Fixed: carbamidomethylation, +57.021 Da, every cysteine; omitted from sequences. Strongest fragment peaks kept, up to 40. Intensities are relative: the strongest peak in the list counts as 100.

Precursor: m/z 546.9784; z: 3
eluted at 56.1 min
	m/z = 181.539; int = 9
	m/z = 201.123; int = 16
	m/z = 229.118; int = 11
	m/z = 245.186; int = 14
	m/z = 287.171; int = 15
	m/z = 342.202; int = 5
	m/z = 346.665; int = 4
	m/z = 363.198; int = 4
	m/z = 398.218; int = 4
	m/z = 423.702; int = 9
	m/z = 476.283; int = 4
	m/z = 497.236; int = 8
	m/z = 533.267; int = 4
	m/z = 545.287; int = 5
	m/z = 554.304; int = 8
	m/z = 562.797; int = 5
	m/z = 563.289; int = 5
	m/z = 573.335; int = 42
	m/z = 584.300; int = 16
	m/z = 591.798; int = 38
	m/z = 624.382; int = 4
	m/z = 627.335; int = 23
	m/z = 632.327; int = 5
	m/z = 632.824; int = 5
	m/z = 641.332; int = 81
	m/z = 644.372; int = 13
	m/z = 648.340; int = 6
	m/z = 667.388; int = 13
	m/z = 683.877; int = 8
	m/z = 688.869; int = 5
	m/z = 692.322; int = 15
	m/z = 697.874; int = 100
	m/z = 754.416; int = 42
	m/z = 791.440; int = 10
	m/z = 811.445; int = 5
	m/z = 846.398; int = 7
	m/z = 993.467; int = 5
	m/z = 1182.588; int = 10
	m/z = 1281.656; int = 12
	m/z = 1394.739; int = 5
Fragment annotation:
  201.123 int(LD-CO)
  229.118 int(LD)
  245.186 y2+
  342.202 int(ILD)
  563.289 b10++
  591.798 b11++
  632.327 b12-H2O++
  632.824 b12-NH3++
  641.332 b12++
  688.869 b13-H2O++
  697.874 b13++
  754.416 b14++
  811.445 b7+
  1182.588 b11+
  1281.656 b12+
  1394.739 b13+
Match: KFHGILDQGEGVLII [probable, 90%]
Modified residues: none; Formula: C76H123N19O21; Mass error: -0.4 ppm; Explained intensity: 60%; Bonds covered: 6 of 14; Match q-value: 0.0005; Protein match: 26S proteasome non-ATPase regulatory subunit 11 (PSMD11, O00231); Protein's organism: Homo sapiens; Precursor neutral mass: 1637.913 Da; Stretches of unproven order: K1-D7, Q8-E10

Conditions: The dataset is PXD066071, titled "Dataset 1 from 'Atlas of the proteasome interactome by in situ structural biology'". The biological source of the sample is Homo sapiens. Experimental condition: treatment: in situ SDA crosslinking with UV; fraction: SEC fraction 8. The digestion used trypsin. Analysis was carried out on Orbitrap Eclipse.